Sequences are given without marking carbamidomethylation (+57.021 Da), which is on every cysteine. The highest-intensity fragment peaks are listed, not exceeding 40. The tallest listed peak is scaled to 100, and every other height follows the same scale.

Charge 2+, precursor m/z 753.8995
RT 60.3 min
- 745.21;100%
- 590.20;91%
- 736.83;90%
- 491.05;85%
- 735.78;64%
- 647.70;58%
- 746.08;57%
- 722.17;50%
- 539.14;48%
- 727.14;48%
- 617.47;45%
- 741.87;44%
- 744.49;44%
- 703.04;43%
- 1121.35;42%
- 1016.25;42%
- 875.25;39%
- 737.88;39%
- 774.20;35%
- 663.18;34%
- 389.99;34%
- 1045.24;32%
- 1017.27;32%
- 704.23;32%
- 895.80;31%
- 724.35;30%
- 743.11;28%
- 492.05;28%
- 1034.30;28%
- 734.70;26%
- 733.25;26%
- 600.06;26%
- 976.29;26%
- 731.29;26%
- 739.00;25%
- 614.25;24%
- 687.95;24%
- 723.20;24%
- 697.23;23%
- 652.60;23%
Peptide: WSLSGTTALVTGGTR (near certain)
Mods: none; Formula: C65H107N19O22; Calculated monoisotopic mass: 1505.7838 Da; Precursor error: +0.4 ppm; Intensity explained: 32%; Backbone bonds with an ion: 7 of 14; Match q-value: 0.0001; Precursor neutral mass: 1505.784 Da
Peak annotations:
389.99: y4
491.05: y5
492.05: y5 M+1
590.20: y6
703.04: y7
733.25: b7
744.49: precursor-H2O 2+
774.20: y8
875.25: y9
976.29: y10
1016.25: b10
1017.27: b10 M+1

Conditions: The digest was prepared with trypsin. Ion dissociation was performed by CID. The fragment scans are low resolution (about ±0.5 m/z).